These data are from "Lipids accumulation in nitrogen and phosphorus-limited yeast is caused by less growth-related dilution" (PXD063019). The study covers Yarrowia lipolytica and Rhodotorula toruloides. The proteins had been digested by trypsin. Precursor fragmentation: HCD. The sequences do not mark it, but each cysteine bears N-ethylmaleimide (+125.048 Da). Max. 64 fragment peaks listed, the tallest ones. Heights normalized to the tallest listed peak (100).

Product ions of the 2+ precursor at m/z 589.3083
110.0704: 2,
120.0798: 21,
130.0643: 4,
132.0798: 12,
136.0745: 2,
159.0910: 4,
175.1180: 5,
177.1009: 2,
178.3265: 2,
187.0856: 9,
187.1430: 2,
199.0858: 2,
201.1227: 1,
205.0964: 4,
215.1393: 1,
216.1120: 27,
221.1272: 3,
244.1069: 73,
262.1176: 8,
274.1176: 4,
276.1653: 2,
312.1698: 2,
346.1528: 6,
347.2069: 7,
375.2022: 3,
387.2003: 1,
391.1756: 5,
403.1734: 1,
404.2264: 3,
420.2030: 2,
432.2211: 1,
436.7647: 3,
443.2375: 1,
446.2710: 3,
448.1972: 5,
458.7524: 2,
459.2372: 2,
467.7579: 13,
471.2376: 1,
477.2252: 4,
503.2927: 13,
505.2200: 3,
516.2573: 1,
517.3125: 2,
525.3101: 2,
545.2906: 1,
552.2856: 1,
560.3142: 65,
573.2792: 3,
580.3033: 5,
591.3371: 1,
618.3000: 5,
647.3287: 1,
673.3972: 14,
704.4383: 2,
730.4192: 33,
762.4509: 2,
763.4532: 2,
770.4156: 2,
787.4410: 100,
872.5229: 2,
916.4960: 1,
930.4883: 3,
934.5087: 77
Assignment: GWFGGLGGGLTR 99%
Formula: C54H80N16O14; Error: -1.6 ppm; Explained intensity: 84%; Cleavages seen: 9 of 11
Identified fragments:
ion	m/z
imm F	120.0798
imm W	159.0910
y1	175.1180
internal-FG-CO	177.1009
internal-LT-CO	187.1430
internal-FG	205.0964
internal-LT	215.1393
a2	216.1120
b2	244.1069
internal-FGG	262.1176
y2	276.1653
internal-FGGL	375.2022
b3	391.1756
a4	420.2030
y4	446.2710
b4	448.1972
y10-H2O²⁺	458.7524
y10²⁺	467.7579
a5	477.2252
y5	503.2927
b5	505.2200
y11-NH3²⁺	552.2856
y6	560.3142
parent-H2O²⁺	580.3033
b6	618.3000
y7	673.3972
y8	730.4192
y9-NH3	770.4156
y9	787.4410
y10-H2O	916.4960
y10	934.5087